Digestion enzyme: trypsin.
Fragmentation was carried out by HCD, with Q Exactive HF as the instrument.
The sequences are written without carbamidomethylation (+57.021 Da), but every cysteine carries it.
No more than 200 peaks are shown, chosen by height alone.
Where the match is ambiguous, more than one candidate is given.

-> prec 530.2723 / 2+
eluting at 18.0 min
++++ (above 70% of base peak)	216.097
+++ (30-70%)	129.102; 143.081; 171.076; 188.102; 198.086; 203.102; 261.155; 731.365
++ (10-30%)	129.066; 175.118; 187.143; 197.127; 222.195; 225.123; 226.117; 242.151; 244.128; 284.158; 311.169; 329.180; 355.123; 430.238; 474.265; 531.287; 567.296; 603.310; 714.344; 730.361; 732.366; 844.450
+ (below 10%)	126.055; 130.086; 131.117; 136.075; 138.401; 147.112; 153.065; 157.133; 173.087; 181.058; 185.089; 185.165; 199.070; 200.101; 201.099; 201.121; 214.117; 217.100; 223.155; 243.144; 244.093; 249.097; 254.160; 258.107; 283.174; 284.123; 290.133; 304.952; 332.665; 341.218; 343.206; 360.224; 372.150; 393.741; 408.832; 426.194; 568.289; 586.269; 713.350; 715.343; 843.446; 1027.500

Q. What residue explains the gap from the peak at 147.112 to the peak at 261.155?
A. Gap of 114.043 observed, consistent with residue mass 114.043 for asparagine (N).

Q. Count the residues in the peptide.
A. It contains 9 residues.

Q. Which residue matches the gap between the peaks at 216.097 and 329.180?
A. The observed gap, 113.083, agrees with the residue mass of leucine or isoleucine (L/I), 113.084.

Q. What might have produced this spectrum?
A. NTLQENVNK
How sure: high, 99%

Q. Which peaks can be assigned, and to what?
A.
129.102,y1-18
130.086,y1-17
147.112,y1
188.102,a2
198.086,b2-18
199.070,b2-17
214.117,NV internal
216.097,b2
217.100,b2 13C
242.151,LQ internal
243.144,y2-18
244.093,EN internal
244.128,y2-17
258.107,QE internal
261.155,y2
311.169,b3-18
329.180,b3
360.224,y3
372.150,QEN internal
474.265,y4
603.310,y5
713.350,y6-18
714.344,y6-17
715.343,y6-17 13C
731.365,y6
732.366,y6 13C
844.450,y7

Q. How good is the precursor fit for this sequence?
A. Calculated m/z 530.2751 implies an error of -5.3 ppm.